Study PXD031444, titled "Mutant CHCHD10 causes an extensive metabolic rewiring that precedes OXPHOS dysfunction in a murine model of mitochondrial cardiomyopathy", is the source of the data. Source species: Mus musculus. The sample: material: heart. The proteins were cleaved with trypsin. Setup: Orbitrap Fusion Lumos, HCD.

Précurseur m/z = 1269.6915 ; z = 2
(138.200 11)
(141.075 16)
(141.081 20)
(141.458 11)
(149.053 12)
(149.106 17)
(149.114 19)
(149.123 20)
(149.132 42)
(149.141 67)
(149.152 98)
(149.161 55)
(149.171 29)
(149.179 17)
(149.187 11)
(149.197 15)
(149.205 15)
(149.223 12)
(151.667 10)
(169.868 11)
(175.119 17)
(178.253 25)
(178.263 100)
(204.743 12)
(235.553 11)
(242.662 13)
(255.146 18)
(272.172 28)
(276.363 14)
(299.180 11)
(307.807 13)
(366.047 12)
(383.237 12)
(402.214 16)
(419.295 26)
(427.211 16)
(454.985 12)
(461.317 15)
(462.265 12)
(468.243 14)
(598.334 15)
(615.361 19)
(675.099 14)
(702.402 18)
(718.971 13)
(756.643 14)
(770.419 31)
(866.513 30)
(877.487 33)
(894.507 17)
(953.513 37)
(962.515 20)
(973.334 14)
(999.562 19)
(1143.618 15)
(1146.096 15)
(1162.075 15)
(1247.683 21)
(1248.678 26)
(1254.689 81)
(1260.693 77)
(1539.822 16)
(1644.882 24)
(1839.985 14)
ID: (tmtpro)-RTFGGAPGFSLGSPLSSPVFPR
Confidence: 90%
Modified residues: a TMTpro tag on the N-terminus | Formula: C111[13C]7H181N29[15N]2O31 | Error: -1.2 ppm | Protein match: Desmin (Des, P31001) | Location: 16-37 | Measured neutral mass: 2537.368 Da
Peak assignments:
175.119: y1
255.146: y2-NH3
272.172: y2
402.214: y3-NH3
461.317: b1
598.334: y5-NH3
615.361: y5
702.402: y6
770.419: b13++
866.513: a6
877.487: b6-NH3
894.507: b6
953.513: b17-H2O++
962.515: b17++
999.562: y9
1143.618: y11
1260.693: parent-H2O++
1539.822: b13
1644.882: y16